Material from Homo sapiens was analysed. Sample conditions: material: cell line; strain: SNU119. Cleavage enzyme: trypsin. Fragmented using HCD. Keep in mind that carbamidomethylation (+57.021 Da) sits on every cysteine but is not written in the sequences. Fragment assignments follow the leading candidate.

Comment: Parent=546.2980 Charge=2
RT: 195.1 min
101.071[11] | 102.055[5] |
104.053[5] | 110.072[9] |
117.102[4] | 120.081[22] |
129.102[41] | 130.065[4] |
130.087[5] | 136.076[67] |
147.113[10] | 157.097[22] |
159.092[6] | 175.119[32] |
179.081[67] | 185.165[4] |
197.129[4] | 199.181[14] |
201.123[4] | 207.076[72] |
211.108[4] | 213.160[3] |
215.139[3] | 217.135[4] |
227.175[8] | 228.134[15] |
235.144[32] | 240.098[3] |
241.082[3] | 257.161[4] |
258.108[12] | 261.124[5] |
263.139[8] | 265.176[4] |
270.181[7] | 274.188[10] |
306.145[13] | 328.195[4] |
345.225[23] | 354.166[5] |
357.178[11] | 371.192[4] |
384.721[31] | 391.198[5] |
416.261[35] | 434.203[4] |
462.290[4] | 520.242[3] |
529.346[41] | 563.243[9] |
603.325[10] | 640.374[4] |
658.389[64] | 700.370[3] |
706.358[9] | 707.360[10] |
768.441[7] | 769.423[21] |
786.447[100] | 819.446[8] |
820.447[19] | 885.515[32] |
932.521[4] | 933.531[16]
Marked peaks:
- y7, 786.447
- b1, 207.076
- imm(Y), 136.076
- a1, 179.081
- y6, 658.389
- y5, 529.346
- y4, 416.261
- y1, 175.119
- y8, 885.515
- y7-18(2+), 384.721
- y3, 345.225
- y7-17, 769.423
- int(VQ), 228.134
- b2, 306.145
- int(QE), 258.108
- imm(Q), 101.071
- int(VQE), 357.178
- y2, 274.188
- b4, 563.243
- y7-18, 768.441
- imm(E), 102.055
- y2-17, 257.161
- y5(2+), 265.176
- y6-18, 640.374
- b3, 434.203
- int(QEL), 371.192
- y3-17, 328.195
- int(QE-18), 240.098
Top hit: [Carbamyl]-YVQELAAVR
Confidence: 99%
Calculated mass: 1090.5771 Da | Mass error: +4.0 ppm | Backbone bonds with an ion: 8 of 8 | Taxon: Homo sapiens